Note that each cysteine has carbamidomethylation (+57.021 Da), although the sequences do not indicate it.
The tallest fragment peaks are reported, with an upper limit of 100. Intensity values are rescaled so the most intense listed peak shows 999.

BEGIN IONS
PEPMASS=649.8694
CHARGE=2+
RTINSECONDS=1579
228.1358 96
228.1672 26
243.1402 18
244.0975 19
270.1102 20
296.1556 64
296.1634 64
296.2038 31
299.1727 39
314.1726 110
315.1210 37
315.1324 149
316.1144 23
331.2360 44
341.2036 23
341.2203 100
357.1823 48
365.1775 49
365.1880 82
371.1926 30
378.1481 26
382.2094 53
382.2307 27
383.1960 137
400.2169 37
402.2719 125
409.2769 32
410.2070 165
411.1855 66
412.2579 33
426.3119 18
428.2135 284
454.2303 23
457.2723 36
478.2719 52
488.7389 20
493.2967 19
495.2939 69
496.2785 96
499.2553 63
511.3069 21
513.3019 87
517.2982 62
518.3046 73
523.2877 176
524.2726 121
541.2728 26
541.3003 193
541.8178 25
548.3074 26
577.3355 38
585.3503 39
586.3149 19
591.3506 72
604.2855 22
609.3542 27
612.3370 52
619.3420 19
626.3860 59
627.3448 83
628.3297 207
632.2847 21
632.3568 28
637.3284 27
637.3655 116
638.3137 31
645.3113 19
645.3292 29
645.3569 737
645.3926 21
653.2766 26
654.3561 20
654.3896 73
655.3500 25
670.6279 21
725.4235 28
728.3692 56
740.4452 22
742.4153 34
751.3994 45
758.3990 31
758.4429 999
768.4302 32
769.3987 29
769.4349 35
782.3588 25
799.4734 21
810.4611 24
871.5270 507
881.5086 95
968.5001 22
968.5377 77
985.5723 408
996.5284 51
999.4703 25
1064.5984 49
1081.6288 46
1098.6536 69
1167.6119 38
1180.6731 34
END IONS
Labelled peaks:
331.2360: y3
402.2719: y4
517.2982: y5
645.3569: y6
758.4429: y7
871.5270: y8
985.5723: y9
1098.6536: y10
585.3503: y11^2
314.1726: b3
428.2135: b4
541.3003: b5
654.3896: b6
968.5001: b9
627.3448: y6-H2O
628.3297: y6-NH3
968.5377: y9-NH3
1081.6288: y10-NH3
296.1634: b3-H2O
410.2070: b4-H2O
411.1855: b4-NH3
523.2877: b5-H2O
524.2726: b5-NH3
637.3655: b6-NH3
400.2169: a4
513.3019: a5
626.3860: a6
228.1358: int LN
299.1727: int ALN
315.1324: int QDA
341.2203: int LNL
371.1926: int DAIA
412.2579: int ALNL
Potential peptides:
#1 EALNLIQDAIAK (0.99)
Chemical formula: C57H99N15O19
Theoretical neutral mass: 1297.7242 Da
Share of listed intensity explained: 69%
Precursor neutral mass: 1297.724 Da
Stretches of unproven order: I10-K12

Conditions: Enzymatic digestion was performed using trypsin. The instrument used was timsTOF Pro.